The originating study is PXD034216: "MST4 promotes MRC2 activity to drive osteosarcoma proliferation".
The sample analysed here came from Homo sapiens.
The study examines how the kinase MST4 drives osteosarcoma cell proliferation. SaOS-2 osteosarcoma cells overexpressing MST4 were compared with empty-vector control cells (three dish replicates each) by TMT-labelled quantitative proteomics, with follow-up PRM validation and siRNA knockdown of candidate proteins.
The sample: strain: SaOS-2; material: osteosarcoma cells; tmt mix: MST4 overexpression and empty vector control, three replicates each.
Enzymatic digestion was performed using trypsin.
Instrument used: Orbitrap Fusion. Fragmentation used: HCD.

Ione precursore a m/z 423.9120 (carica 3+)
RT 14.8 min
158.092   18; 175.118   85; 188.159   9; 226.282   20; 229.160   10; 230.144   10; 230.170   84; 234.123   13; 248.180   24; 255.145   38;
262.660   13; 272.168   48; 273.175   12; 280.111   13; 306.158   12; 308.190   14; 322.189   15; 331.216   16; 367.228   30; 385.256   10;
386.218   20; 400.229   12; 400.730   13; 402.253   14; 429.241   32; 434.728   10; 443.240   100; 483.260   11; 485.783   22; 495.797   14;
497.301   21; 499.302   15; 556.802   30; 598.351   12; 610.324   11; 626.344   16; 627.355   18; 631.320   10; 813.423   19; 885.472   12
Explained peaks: y1 = 175.118, y2 = 272.168, y3 = 385.256, y4 = 499.302, y5 = 627.355, y7 = 813.423, b2++ = 229.160, b4++ = 322.189, b5++ = 386.218, b6 = 885.472, b6++ = 443.240, y1-NH3 = 158.092, y2-NH3 = 255.145, y5-NH3 = 610.324, b3-NH3 = 497.301, b4-NH3 = 626.344, b6-NH3++ = 434.728, tag ion = 230.170
Possible identities:
1. [TMT6plex]-ARGEQNIPR (near certain)
Mods: a TMT 6/10/11-plex tag on the N-terminus; Chemical formula: C50[13C]4H93N18[15N]O16; Error: -0.8 ppm; Species: Homo sapiens